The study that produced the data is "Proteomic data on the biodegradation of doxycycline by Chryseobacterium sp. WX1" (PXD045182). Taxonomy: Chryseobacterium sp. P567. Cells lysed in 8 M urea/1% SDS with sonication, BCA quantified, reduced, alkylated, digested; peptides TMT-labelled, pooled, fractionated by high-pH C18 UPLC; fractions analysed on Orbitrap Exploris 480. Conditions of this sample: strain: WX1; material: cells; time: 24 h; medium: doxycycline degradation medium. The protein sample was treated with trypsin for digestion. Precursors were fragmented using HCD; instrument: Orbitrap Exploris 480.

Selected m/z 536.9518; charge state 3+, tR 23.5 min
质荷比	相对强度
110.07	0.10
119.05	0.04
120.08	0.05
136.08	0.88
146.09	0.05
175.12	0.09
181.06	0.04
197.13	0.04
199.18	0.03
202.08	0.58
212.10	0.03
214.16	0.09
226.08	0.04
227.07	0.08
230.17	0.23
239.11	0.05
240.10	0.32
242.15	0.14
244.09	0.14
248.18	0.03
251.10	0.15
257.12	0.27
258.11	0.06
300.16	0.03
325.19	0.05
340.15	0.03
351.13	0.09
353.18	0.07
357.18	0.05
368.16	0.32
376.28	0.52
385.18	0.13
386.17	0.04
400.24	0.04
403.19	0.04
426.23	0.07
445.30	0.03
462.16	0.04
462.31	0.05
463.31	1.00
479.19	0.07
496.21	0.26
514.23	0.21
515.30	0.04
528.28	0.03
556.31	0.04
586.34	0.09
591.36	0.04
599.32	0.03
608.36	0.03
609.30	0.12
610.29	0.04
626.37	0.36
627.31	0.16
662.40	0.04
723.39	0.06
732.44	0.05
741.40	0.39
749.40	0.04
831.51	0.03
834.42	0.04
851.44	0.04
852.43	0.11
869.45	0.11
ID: EQQQILQDYSK[TMT6plex] [0.99]
PTMs: a TMT 6/10/11-plex tag on K11; Formula: C67[13C]4H114N17[15N]O24; Precursor mass error: -1.4 ppm; Matched intensity: 74%; Bonds covered: 9 of 10; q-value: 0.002; Measured neutral mass: 1607.834 Da
Fragment matches: y1 at 376.28 | y2 at 463.31 | y3 at 626.37 | y4 at 741.40 | y5 at 869.45 | b2 at 258.11 | b3 at 386.17 | b4 at 514.23 | b5 at 627.31 | y2-H2O at 445.30 | y3-H2O at 608.36 | y4-H2O at 723.39 | y5-H2O at 851.44 | y5-NH3 at 852.43 | y5-H2O(2+) at 426.23 | b2-H2O at 240.10 | b3-H2O at 368.16 | b4-H2O at 496.21 | b5-H2O at 609.30 | a5 at 599.32 | int QI-CO at 214.16 | int QI at 242.15 | int QD at 244.09 | int YS at 251.10 | int QQ at 257.12 | int LQD at 357.18 | int QQQ at 385.18 | imm Y at 136.08 | tag ion at 230.17